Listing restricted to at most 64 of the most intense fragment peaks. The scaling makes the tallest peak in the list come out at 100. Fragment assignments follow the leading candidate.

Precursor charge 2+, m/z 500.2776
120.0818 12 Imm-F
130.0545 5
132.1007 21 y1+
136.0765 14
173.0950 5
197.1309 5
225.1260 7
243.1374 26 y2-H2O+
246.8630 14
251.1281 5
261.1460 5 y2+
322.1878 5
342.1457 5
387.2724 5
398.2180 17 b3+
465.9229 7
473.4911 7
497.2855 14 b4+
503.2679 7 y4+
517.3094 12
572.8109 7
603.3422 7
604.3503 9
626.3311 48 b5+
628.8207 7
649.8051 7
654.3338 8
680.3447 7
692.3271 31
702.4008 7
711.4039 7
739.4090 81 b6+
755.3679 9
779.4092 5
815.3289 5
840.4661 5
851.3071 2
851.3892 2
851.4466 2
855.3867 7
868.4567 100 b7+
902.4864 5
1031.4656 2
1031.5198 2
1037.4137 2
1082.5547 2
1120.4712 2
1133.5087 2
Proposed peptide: FHIVEIEL
ID confidence: 0.99
Elemental formula: C48H74N10O13
Backbone bonds with an ion: 5 of 7
Neutral mass: 998.541 Da

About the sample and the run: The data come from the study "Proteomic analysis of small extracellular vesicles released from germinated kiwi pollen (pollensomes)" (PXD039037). The sample analysed here came from Actinidia chinensis. The sample: material: extracellular vesicles from pollen; treatment: germinated pollen; medium: germination medium (10% sucrose, boric acid, calcium nitrate). The protease used was trypsin. What were the spectra measured on? TripleTOF 6600.